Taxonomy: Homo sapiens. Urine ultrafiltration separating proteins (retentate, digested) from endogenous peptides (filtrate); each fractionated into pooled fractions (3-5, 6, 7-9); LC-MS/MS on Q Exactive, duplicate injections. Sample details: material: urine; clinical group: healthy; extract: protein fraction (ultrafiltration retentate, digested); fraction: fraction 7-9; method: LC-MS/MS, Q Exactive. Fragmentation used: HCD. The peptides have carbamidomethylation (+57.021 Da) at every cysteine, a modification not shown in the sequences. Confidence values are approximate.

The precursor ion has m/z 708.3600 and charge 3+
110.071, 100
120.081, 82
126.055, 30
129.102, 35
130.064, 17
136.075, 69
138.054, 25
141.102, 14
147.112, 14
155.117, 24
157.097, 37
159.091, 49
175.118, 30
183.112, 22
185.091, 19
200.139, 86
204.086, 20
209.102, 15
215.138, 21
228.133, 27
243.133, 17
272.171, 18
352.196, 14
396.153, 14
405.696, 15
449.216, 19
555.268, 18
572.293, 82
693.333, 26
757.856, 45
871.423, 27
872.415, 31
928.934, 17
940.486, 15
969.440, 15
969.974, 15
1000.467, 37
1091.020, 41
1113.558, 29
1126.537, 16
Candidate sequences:
1. SPGNQLYHLIQNWPHYR (confidence 0.90)
Modified residues: none | Elemental formula: C98H139N29O25 | Monoisotopic mass: 2122.0497 Da | Precursor error: +4.0 ppm | Measured neutral mass: 2122.058 Da
Peak assignments:
175.118: y1
572.293: y4
872.415: y6
1000.467: y7
1113.558: y8
969.974: y15 2+
185.091: b2
449.216: b8 2+
555.268: y4-NH3
157.097: a2
110.071: Imm-H
136.075: Imm-Y
159.091: Imm-W